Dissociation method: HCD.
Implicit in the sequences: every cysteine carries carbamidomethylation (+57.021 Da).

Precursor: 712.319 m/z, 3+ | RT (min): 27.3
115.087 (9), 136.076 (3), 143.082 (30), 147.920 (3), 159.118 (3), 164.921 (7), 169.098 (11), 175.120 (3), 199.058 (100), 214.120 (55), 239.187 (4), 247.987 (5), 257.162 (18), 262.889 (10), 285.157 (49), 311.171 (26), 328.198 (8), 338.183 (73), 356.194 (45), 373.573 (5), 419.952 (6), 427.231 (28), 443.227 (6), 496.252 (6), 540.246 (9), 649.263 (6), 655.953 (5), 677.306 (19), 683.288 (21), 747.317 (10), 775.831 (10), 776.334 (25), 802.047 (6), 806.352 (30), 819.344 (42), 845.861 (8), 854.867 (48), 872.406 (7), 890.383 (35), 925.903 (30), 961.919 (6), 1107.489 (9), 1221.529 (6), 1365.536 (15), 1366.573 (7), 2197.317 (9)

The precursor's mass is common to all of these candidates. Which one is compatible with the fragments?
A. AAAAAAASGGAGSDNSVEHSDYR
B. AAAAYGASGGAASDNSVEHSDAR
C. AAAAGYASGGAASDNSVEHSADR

Answer: A
A count of matched b and y ions gives 18 for A, 5 for B and 5 for C.

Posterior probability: 0.99
Annotation:
m/z 175.120: y1
m/z 338.183: y2
m/z 540.246: y4
m/z 677.306: y5
m/z 806.352: y6
m/z 1221.529: y10
m/z 683.288: y12^2
m/z 747.317: y14^2
m/z 775.831: y15^2
m/z 819.344: y16^2
m/z 854.867: y17^2
m/z 890.383: y18^2
m/z 925.903: y19^2
m/z 143.082: b2
m/z 214.120: b3
m/z 285.157: b4
m/z 356.194: b5
m/z 427.231: b6
m/z 845.861: y17-H2O^2
m/z 115.087: a2
m/z 257.162: a4
m/z 328.198: a5
m/z 136.076: imm. Y